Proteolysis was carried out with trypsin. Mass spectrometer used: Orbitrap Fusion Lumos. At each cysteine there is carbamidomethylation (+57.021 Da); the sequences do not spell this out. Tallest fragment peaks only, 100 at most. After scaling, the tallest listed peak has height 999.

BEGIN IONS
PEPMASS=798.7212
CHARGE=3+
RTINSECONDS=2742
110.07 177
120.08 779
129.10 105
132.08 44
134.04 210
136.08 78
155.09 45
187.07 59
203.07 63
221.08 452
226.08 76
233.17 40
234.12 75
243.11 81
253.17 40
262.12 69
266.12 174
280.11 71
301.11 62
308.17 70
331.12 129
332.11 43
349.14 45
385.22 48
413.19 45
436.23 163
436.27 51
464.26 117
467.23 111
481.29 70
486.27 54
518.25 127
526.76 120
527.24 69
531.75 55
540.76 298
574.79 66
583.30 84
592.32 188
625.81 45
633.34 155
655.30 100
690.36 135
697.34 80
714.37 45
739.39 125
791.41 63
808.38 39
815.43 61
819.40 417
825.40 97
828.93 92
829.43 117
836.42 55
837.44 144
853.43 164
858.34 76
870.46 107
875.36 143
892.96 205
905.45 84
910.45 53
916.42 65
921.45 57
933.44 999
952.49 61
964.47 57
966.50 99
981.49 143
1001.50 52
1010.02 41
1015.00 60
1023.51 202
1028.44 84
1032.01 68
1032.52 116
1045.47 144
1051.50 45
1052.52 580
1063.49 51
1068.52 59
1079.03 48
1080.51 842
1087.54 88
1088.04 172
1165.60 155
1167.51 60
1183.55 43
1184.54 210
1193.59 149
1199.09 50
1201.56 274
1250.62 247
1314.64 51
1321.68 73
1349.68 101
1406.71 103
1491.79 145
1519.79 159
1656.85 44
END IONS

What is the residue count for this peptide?
Residues: 21.

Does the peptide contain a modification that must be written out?
The answer is no.

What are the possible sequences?
  LRDTFGENFIGVGIHQFNQSD [confident]

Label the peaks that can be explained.
933.44 b8; 1080.51 b9; 120.08 imm. F; 1052.52 a9; 221.08 y2; 819.40 b7; 540.76 b9^2; 1201.56 y11; 1250.62 b11; 1184.54 y11-NH3; 134.04 y1; 892.96 b16^2; 1023.51 b18^2; 110.07 imm. H; 266.12 internal HQ; 1088.04 b19^2 iso1; 436.23 internal GIHQ; 1519.79 b14; 633.34 b5; 1165.60 a10; 1193.59 b10; 1491.79 a14; 1045.47 y9; 875.36 y7; 690.36 b6; 331.12 y3-H2O; 829.43 b15^2 iso1; 467.23 b8^2; 1406.71 b13; 1349.68 b12; 966.50 b17^2; 828.93 b15^2; 1087.54 b19^2; 1028.44 y9-NH3; 905.45 a8; 243.11 internal NQ; 858.34 y7-NH3; 234.12 internal NF-CO; 1321.68 a12; 308.17 internal GIH; 262.12 internal NF; 527.24 internal HQFN; 916.42 b8-NH3; 791.41 a7; 203.07 y2-H2O; 301.11 internal GEN; 1015.00 b18-NH3^2; 187.07 internal GE; 531.75 b9-H2O^2; 486.27 b4; 1063.49 b9-NH3; 1314.64 y12; 1079.03 b19-NH3^2; 385.22 b3; 625.81 b11^2; 349.14 y3; 413.19 internal HQF; 1656.85 b15; 332.11 y3-NH3; 1183.55 y11-H2O; 253.17 b2-NH3

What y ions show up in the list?
y1, y2, y3, y7, y9, y11 and y12.

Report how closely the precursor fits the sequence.
Theory gives m/z 798.7206; the error is then +0.7 ppm.

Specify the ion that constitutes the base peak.
m/z 933.44 is assigned as b8, that is, the first 8 residues (LRDTFGEN), charge 1+.